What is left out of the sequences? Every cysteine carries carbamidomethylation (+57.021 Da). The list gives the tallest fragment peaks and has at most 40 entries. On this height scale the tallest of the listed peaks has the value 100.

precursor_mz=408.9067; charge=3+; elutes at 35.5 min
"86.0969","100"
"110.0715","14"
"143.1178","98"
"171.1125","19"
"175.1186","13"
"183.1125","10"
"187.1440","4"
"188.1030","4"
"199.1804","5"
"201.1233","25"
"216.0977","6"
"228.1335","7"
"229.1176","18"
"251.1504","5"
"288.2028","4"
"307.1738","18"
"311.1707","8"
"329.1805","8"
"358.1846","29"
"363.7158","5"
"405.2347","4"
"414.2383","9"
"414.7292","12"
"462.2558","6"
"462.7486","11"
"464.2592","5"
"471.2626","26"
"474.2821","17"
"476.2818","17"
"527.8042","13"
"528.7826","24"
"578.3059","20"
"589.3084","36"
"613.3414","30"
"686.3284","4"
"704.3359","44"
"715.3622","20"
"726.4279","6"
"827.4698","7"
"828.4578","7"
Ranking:
1. GLINTIHSLTR | 99%
Modifications: none; Molecular formula: C53H93N17O16; Calculated mass: 1223.6986 Da; Share of listed intensity explained: 65%; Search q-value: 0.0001; Species: Psylliodes chrysocephalus; Neutral mass: 1223.698 Da
Assigned peaks: Imm-L/I (86.0969); Imm-H (110.0715); a2 (143.1178); b2 (171.1125); y1 (175.1186); int. SL-H2O (183.1125); int. NT-CO (188.1030); int. SL (201.1233); int. NT (216.0977); int. IN (228.1335); int. IH (251.1504); y5^2 (307.1738); int. INT-H2O (311.1707); int. INT (329.1805); y6^2 (363.7158); y7-H2O^2 (405.2347); y7^2 (414.2383); y8-H2O^2 (462.2558); y8-NH3^2 (462.7486); y8^2 (471.2626); y4 (476.2818); y9^2 (527.8042); y5 (613.3414); y6 (726.4279); y7 (827.4698)

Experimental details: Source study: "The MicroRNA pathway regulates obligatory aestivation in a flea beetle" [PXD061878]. The sample was sourced from Psylliodes chrysocephalus. Sample conditions: material: whole body, adult females (pool of 4). The digesting enzyme was trypsin. Instrument used: Q Exactive. Fragmentation used: HCD.